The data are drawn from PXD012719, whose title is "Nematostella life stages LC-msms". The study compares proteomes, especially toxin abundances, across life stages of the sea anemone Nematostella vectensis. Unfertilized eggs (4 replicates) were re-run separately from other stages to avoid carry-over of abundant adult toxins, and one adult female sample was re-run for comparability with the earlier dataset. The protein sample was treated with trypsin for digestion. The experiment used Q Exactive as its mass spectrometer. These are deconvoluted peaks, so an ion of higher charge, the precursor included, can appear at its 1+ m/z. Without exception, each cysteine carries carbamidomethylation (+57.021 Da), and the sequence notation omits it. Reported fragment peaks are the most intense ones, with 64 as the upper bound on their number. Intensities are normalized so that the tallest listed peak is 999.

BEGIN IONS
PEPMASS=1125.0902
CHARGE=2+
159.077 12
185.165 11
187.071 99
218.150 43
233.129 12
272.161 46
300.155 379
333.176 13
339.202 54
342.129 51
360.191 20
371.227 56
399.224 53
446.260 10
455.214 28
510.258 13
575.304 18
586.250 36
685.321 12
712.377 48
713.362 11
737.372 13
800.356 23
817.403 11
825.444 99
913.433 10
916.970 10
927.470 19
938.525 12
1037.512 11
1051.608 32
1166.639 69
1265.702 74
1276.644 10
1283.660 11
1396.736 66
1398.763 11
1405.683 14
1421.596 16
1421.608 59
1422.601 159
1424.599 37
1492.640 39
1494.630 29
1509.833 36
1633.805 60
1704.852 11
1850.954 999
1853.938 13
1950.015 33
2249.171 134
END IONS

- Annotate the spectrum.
  218.150 y2; 333.176 y3; 446.260 y4; 575.304 y5; 825.444 y7; 938.525 y8; 1051.608 y9; 1166.639 y10; 1265.702 y11; 1396.736 y12; 1509.833 y13; 1850.954 y16; 1950.015 y17; 187.071 b2; 300.155 b3; 399.224 b4; 916.970 y16-H2O^2; 159.077 a2; 272.161 a3; 371.227 a4; 2249.171 precursor; 342.129 PDE internal; 455.214 PDEL internal; 586.250 PDELM internal; 685.321 PDELMV internal

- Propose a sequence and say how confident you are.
  1) GELVPDELMVDLILHELDAK (near certain, 99%)

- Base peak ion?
  The peak at m/z 1850.954 belongs to y16, i.e. the last 16 residues (PDELMVDLILHELDAK), charge 1+.

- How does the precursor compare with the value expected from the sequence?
  The calculated m/z comes out at 1125.0903, for an error of -0.1 ppm.